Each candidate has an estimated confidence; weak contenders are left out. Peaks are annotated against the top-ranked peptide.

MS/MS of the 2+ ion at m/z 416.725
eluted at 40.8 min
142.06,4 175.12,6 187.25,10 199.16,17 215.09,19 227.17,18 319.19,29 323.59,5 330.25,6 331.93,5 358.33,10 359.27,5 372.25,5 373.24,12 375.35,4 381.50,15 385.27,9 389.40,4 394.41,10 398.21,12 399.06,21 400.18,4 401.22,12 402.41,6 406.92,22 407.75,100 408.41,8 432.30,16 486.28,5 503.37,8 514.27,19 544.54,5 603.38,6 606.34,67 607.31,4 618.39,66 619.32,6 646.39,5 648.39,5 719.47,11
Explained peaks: 175.12 = y1, 319.19 = y3, 432.30 = y4, 503.37 = y5, 618.39 = y6, 719.47 = y7, 215.09 = b2, 330.25 = b3, 401.22 = b4, 514.27 = b5, 187.25 = a2, 373.24 = a4, 407.75 = parent-H2O++, 619.32 = y6 isotope
Candidate sequences:
* LTDALGSR (0.90)
Molecular formula: C34H61N11O13
Matched intensity: 53%
Backbone bonds with an ion: 6 of 7
Protein's organism: Myxococcus xanthus
Measured neutral mass: 831.435 Da
Order not fixed by the main ion series: G6-S7

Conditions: This one is from Myxococcus xanthus DK 1622. Sample conditions: strain: DK1622; material: colony cells from interaction zone; medium: CTT agar (1.5%); pairing: wild type with wild type (non-boundary); genotype: wild type. The sample was digested using trypsin. Spectra were acquired by CID fragmentation; the instrument was LTQ Orbitrap Velos. Low-resolution MS/MS; allow 0.5 m/z on fragment masses.